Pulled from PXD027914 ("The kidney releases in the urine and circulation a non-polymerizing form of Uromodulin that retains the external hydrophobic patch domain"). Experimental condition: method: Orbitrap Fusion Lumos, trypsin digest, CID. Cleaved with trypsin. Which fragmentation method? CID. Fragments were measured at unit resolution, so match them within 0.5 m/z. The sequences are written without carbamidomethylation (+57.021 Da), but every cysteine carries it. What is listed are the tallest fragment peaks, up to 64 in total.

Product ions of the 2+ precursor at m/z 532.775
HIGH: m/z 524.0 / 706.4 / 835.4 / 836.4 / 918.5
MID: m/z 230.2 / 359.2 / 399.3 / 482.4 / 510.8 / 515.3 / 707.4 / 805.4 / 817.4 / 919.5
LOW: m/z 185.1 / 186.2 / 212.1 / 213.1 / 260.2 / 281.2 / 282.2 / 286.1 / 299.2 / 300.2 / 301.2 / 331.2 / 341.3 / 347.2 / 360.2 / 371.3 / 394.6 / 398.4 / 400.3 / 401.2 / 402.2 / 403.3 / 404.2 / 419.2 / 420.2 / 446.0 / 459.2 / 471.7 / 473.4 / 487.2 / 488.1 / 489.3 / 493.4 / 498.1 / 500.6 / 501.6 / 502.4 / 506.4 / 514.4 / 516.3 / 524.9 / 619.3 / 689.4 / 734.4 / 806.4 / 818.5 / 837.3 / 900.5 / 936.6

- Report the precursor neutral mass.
  Evaluating 2 × (m/z − 1.00728) gives 1063.535 Da.

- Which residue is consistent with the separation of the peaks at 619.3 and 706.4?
  The observed gap, 87.1, agrees with the residue mass of serine (S), 87.0.

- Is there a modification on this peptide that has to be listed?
  No, none.

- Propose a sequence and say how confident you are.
  TKESCQAIK [99%]

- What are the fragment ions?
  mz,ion
212.1,b2-H2O
230.2,b2
260.2,y2
341.3,b3-H2O
359.2,b3
360.2,b3 13C
482.4,y8^2+
524.0,prec-H2O^2+
619.3,y5
706.4,y6
707.4,y6 13C
734.4,b6
805.4,b7
806.4,b7 13C
817.4,y7-H2O
835.4,y7
836.4,y7 13C
918.5,b8
919.5,b8 13C

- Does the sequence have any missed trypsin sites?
  1 altogether: after K2.

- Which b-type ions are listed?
  b2, b3, b6, b7 and b8.